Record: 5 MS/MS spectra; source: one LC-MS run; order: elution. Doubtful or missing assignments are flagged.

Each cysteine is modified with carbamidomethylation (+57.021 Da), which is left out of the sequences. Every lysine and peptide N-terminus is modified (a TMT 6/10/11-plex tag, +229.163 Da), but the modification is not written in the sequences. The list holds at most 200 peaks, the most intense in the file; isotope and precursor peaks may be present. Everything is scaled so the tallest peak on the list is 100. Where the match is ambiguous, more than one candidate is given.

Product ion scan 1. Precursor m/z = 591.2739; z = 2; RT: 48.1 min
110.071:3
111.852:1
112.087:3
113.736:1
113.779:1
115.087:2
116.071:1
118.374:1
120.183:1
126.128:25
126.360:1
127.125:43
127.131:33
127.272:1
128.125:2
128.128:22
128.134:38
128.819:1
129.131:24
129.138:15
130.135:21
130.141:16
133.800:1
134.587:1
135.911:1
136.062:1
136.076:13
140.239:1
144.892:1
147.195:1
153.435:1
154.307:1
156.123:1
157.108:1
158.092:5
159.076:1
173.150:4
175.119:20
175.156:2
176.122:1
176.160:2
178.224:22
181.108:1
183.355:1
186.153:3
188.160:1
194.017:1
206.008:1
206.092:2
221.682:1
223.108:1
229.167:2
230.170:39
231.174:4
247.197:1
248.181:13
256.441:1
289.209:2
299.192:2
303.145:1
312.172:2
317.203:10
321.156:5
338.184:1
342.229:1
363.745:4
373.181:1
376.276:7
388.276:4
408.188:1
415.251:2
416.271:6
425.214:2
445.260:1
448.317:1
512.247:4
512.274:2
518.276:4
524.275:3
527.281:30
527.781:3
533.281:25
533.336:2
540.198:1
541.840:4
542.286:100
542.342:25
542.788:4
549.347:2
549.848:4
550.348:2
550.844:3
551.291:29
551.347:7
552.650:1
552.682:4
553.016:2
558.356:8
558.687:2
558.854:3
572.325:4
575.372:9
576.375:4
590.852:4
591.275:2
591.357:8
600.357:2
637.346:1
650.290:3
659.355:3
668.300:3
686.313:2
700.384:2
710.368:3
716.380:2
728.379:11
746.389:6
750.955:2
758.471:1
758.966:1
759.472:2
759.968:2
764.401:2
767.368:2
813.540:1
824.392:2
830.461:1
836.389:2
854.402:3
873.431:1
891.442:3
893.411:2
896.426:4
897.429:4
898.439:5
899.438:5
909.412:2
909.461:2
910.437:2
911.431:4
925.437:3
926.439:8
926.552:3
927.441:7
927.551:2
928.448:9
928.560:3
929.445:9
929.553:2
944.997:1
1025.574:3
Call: SVSS(+79.97)SSYR
Probability: 0.50
Runners-up: SVS(+79.97)SSSYR [0.45]
The doubt is over which residue is modified.
Peak identities (top candidate):
112.087  Imm-R-NH3
126.128  reporter ion
127.125  reporter ion
127.131  reporter ion
128.125  reporter ion
128.128  reporter ion
128.134  reporter ion
129.131  reporter ion
129.138  reporter ion
130.135  reporter ion
130.141  reporter ion
136.076  Imm-Y
157.108  y1-H2O+
158.092  y1-NH3+
175.119  y1+
176.122  y1+ M+1
230.170  tag ion
231.174  tag ion M+1
289.209  a1+
317.203  b1+
321.156  y2-NH3+
338.184  y2+
388.276  a2+
408.188  y3-NH3+
416.271  b2+
425.214  y3+
512.247  y4+
542.286  parent-H3PO4++
542.788  parent-H3PO4++ M+1
572.325  b4-H3PO4+
591.275  parent++
659.355  b5-H3PO4+
668.300  y6-H3PO4+
746.389  b6-H3PO4+
767.368  y7-H3PO4+

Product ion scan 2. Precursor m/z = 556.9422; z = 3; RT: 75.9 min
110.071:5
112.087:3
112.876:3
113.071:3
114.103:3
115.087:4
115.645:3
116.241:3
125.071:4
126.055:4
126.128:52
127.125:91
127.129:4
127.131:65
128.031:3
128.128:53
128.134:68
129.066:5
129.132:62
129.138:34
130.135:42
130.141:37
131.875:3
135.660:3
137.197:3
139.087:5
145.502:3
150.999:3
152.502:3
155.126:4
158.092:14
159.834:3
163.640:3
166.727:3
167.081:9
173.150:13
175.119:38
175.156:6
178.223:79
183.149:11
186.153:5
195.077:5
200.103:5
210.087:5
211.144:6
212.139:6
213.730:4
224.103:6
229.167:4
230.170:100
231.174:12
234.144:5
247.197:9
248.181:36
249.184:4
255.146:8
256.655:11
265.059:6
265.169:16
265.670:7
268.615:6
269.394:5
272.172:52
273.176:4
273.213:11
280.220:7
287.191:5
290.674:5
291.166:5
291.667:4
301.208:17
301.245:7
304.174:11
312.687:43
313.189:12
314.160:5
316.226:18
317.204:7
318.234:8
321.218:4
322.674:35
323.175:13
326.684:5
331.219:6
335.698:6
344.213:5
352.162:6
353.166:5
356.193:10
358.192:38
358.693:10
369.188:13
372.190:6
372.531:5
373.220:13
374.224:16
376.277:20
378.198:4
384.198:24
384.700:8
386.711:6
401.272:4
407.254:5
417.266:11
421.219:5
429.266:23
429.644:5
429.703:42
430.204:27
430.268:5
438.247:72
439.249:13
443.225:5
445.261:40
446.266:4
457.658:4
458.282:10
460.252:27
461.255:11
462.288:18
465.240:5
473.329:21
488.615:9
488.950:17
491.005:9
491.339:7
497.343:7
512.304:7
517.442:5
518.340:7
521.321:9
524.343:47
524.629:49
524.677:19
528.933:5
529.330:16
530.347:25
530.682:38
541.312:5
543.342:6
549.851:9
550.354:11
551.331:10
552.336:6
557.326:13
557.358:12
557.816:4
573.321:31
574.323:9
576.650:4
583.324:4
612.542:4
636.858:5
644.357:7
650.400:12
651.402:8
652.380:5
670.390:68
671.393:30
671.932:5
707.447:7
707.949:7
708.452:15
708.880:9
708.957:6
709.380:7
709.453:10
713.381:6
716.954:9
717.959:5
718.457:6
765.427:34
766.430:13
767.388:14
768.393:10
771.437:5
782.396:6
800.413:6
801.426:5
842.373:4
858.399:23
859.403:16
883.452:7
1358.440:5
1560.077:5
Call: SGAQASST(+79.97)PLSPTR
Probability: 0.40
Runners-up: SGAQAS(+79.97)STPLSPTR [0.35]; SGAQASS(+79.97)TPLSPTR [0.25]
The doubt is over which residue is modified.
Peak identities (top candidate):
112.087  Imm-R-NH3
126.128  reporter ion
127.125  reporter ion
127.129  reporter ion
127.131  reporter ion
128.128  reporter ion
128.134  reporter ion
129.132  reporter ion
129.138  reporter ion
130.135  reporter ion
130.141  reporter ion
158.092  y1-NH3+
175.119  y1+
230.170  tag ion
231.174  tag ion M+1
317.204  b1+
335.698  y6++
356.193  y3-NH3+
373.220  y3+
374.224  b2+
417.266  a3+
443.225  y4-NH3+
445.261  b3+
446.266  b3+ M+1
460.252  y4+
461.255  y4+ M+1
573.321  b4+
574.323  b4+ M+1
644.357  b5+
652.380  y6-H2O+
670.390  y6+
671.393  y6+ M+1
713.381  b6-H2O+
800.413  b7-H2O+

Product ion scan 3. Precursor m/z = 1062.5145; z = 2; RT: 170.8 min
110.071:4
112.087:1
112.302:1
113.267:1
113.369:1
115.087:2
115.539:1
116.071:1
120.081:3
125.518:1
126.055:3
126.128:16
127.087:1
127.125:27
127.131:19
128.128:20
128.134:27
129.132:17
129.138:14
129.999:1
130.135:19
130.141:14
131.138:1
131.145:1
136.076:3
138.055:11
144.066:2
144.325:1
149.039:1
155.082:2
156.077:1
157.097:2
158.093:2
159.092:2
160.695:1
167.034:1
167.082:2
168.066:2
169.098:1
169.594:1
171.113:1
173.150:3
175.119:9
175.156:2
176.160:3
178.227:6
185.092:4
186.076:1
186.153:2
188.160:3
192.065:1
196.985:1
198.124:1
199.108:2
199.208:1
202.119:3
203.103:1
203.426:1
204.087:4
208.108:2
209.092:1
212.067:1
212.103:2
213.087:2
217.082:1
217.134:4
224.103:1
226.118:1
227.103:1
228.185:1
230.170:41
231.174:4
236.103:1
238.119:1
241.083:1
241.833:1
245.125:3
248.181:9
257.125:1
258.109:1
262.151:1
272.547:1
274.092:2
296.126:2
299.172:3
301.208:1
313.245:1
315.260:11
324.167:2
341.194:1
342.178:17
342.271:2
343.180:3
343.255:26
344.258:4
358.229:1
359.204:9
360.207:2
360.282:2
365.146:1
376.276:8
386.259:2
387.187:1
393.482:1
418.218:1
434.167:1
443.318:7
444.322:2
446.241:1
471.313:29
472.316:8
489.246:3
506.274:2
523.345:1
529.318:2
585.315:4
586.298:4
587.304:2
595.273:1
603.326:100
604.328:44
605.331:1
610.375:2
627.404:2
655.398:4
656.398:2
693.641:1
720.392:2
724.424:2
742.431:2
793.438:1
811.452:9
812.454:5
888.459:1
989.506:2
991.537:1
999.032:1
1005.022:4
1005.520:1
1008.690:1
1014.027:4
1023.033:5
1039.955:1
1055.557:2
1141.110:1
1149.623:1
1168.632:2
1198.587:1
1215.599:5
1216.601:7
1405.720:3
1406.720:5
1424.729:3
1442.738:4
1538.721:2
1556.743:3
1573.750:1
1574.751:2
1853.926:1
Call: LQPSSS(+79.97)PETGLDPFPSR
Probability: 0.98
Peak identities:
112.087  Imm-R-NH3
120.081  Imm-F
126.128  reporter ion
127.125  reporter ion
127.131  reporter ion
128.128  reporter ion
128.134  reporter ion
129.132  reporter ion
129.138  reporter ion
130.135  reporter ion
130.141  reporter ion
131.138  reporter ion
131.145  reporter ion
157.097  PS-CO internal
158.093  y1-NH3+
167.082  PS-H2O internal
171.113  GL internal
175.119  y1+
185.092  PS internal
198.124  QP-CO internal
199.108  PE-CO internal
209.092  PE-H2O internal
213.087  DP internal
226.118  QP internal
227.103  PE internal
230.170  tag ion
231.174  tag ion M+1
245.125  y2-NH3+
262.151  y2+
315.260  a1+
341.194  y3-H2O+
342.178  y3-NH3+
343.180  y3-NH3+ M+1
343.255  b1+
344.258  b1+ M+1
359.204  y3+
360.207  y3+ M+1
387.187  TGLD internal
443.318  a2+
444.322  a2+ M+1
471.313  b2+
472.316  b2+ M+1
489.246  y4-NH3+
506.274  y4+
585.315  y5-H2O+
586.298  y5-NH3+
587.304  y5-NH3+ M+1
603.326  y5+
604.328  y5+ M+1
605.331  y5+ M+2
627.404  a4+
655.398  b4+
656.398  b4+ M+1
724.424  b5-H2O+
742.431  b5+
811.452  b6-H3PO4+
812.454  b6-H3PO4+ M+1
888.459  y8+
989.506  y9+
1215.599  y11+
1216.601  y11+ M+1

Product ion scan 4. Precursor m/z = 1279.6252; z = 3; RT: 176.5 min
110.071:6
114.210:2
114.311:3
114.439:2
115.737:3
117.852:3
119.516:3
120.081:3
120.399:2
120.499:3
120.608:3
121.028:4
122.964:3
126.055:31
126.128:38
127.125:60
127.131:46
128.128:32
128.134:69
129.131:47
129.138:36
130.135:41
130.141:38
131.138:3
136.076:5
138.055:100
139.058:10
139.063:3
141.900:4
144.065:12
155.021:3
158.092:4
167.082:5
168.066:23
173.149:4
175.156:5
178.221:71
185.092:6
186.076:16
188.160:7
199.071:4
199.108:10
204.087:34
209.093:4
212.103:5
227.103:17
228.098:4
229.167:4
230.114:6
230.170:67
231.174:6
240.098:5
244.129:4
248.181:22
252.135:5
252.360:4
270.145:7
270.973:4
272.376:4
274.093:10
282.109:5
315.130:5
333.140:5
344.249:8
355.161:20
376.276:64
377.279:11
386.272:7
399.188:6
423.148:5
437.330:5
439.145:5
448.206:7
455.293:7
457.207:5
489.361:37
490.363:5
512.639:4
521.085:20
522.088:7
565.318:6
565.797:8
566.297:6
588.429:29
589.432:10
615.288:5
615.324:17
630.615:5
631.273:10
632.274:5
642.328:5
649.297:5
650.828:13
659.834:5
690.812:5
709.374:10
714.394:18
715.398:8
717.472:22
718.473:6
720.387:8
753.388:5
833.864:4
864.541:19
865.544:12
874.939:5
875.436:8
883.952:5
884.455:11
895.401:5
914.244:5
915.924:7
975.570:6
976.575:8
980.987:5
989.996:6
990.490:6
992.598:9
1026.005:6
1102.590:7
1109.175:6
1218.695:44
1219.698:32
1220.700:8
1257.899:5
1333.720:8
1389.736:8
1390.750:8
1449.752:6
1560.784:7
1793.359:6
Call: RCS(+79.97)VTSVESTVSSGTQTAIQDDPEQFEVIK
Probability: 0.90
Runners-up: RCSVT(+79.97)SVESTVSSGTQTAIQDDPEQFEVIK [0.05]
The doubt is over which residue is modified.
Peak identities (top candidate):
120.081  Imm-F
126.128  reporter ion
127.125  reporter ion
127.131  reporter ion
128.128  reporter ion
128.134  reporter ion
129.131  reporter ion
129.138  reporter ion
130.135  reporter ion
130.141  reporter ion
131.138  reporter ion
230.170  tag ion
231.174  tag ion M+1
333.140  SSGT internal
355.161  PEQ internal
376.276  y1+
377.279  y1+ M+1
386.272  b1+
448.206  b5-H2O++
457.207  b5++
489.361  y2+
490.363  y2+ M+1
565.797  b8-H3PO4++
566.297  b8-H3PO4++ M+1
588.429  y3+
589.432  y3+ M+1
615.324  b3-H3PO4+
631.273  PEQFE internal
632.274  PEQFE internal M+1
649.297  b9-H2O++
659.834  b10-H3PO4++
709.374  b11-H3PO4++
714.394  b4-H3PO4+
715.398  b4-H3PO4+ M+1
717.472  y4+
718.473  y4+ M+1
864.541  y5+
865.544  y5+ M+1
875.436  b15-H3PO4++
895.401  b5-H2O+
975.570  y6-NH3+
976.575  y6-NH3+ M+1
989.996  b17-H3PO4++
990.490  b17-H3PO4++ M+1
992.598  y6+
1218.695  y8+
1219.698  y8+ M+1
1220.700  y8+ M+2
1333.720  y9+

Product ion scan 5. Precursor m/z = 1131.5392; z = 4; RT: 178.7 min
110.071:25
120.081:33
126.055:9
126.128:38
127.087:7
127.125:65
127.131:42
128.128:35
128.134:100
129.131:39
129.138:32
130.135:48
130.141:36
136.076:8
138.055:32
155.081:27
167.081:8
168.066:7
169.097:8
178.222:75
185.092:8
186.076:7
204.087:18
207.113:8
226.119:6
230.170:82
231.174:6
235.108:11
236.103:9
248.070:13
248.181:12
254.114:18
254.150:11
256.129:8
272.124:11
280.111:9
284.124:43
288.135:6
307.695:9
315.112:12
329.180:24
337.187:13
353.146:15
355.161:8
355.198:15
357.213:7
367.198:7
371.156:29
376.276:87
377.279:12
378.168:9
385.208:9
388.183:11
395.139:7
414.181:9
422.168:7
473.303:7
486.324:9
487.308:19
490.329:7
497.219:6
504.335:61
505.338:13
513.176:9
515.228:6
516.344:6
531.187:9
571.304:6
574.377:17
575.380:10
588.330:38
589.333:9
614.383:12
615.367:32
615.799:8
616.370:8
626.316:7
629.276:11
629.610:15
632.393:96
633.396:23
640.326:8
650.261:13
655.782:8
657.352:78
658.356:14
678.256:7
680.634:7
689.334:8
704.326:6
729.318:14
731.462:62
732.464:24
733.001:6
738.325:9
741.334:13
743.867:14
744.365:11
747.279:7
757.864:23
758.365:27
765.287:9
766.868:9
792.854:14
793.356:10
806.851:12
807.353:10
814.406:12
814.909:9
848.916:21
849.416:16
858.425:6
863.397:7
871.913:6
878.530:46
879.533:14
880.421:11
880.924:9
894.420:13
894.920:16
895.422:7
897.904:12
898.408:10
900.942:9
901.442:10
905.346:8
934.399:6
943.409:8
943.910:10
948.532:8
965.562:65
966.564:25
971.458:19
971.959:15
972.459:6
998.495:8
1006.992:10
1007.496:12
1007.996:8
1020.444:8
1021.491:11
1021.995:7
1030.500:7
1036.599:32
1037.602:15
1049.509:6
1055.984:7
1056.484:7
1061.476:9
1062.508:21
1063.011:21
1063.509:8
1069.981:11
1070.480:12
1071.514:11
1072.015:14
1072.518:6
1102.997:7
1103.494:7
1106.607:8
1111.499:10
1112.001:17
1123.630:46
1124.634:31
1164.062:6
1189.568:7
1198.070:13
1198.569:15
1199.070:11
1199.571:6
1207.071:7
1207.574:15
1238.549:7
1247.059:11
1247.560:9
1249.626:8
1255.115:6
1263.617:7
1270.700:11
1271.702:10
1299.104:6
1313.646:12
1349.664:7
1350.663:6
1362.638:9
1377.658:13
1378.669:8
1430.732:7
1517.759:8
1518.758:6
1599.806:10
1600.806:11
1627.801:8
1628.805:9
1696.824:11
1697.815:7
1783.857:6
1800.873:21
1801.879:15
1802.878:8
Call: SRDS(+79.97)PTGSSGSFHLCPGVTPSSIVPGESCFSASFVQQK
Probability: 0.95
Peak identities:
110.071  Imm-H
120.081  Imm-F
126.128  reporter ion
127.087  PG-CO internal
127.125  reporter ion
127.131  reporter ion
128.128  reporter ion
128.134  reporter ion
129.131  reporter ion
129.138  reporter ion
130.135  reporter ion
130.141  reporter ion
155.081  PG internal
167.081  PS-H2O internal
185.092  PS internal
207.113  SF-CO internal
230.170  tag ion
231.174  tag ion M+1
235.108  SF internal
248.070  SC internal
254.114  PSS-H2O internal
254.150  PGV internal
256.129  PTG internal
272.124  PSS internal
284.124  PGE internal
315.112  CPG internal
329.180  b4-H3PO4++
355.198  PGVT internal
371.156  PGES internal
376.276  y1+
377.279  y1+ M+1
378.168  b4++
385.208  VTPS internal
395.139  SCF internal
414.181  CPGV internal
473.303  b2+
486.324  y2-H2O+
487.308  y2-NH3+
497.219  b7-NH3++
504.335  y2+
505.338  y2+ M+1
531.187  PGESC internal
571.304  b3-NH3+
588.330  b3+
589.333  b3+ M+1
614.383  y3-H2O+
615.367  y3-NH3+
615.799  b11-H3PO4++
616.370  y3-NH3+ M+1
629.276  b15+++
629.610  b15+++ M+1
632.393  y3+
633.396  y3+ M+1
655.782  b11-H2O++
657.352  b4-H3PO4+
658.356  b4-H3PO4+ M+1
678.256  PGESCF internal
680.634  b17+++
689.334  b12-H3PO4++
729.318  b12-H2O++
731.462  y4+
732.464  y4+ M+1
738.325  b12++
757.864  b13-H3PO4++
758.365  b13-H3PO4++ M+1
806.851  b13++
807.353  b13++ M+1
814.406  b14-H3PO4++
814.909  b14-H3PO4++ M+1
863.397  b14++
878.530  y5+
879.533  y5+ M+1
894.420  b15-H3PO4++
894.920  b15-H3PO4++ M+1
895.422  b15-H3PO4++ M+2
900.942  y14++
901.442  y14++ M+1
934.399  b15-H2O++
943.409  b15++
943.910  b15++ M+1
948.532  y6-NH3+
965.562  y6+
966.564  y6+ M+1
971.458  b17-H3PO4++
971.959  b17-H3PO4++ M+1
972.459  b17-H3PO4++ M+2
1020.444  b17++
1036.599  y7+
1037.602  y7+ M+1
1061.476  b18-NH3++
1069.981  b18++
1070.480  b18++ M+1
1071.514  b19-H3PO4++
1072.015  b19-H3PO4++ M+1
1072.518  b19-H3PO4++ M+2
1106.607  y8-NH3+
1111.499  b19-H2O++
1112.001  b19-H2O++ M+1
1123.630  y8+
1124.634  y8+ M+1
1207.071  b22-H3PO4++
1207.574  b22-H3PO4++ M+1
1247.059  b22-H2O++
1247.560  b22-H2O++ M+1
1263.617  b23-H3PO4++
1270.700  y9+
1271.702  y9+ M+1
1377.658  b12-H3PO4+
1378.669  b12-H3PO4+ M+1
1430.732  y10+
1517.759  y11+
1518.758  y11+ M+1
1627.801  b14-H3PO4+
1628.805  y12-H2O+
1783.857  y14-NH3+
1800.873  y14+
1801.879  y14+ M+1
1802.878  y14+ M+2

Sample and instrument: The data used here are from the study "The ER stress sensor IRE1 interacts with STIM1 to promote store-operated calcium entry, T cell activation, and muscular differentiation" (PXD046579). Origin (species): Mus musculus. Recorded for this sample: strain: mouse embryonic fibroblasts; material: cells; medium: 25 mM glucose medium; extract: Fe-NTA phosphopeptide enrichment; mixed genotypes: IRE1 knockout and IRE1 knockout with IRE1-HA re-expression. Enzyme: trypsin. Spectra from Orbitrap Fusion Lumos, fragmentation method HCD.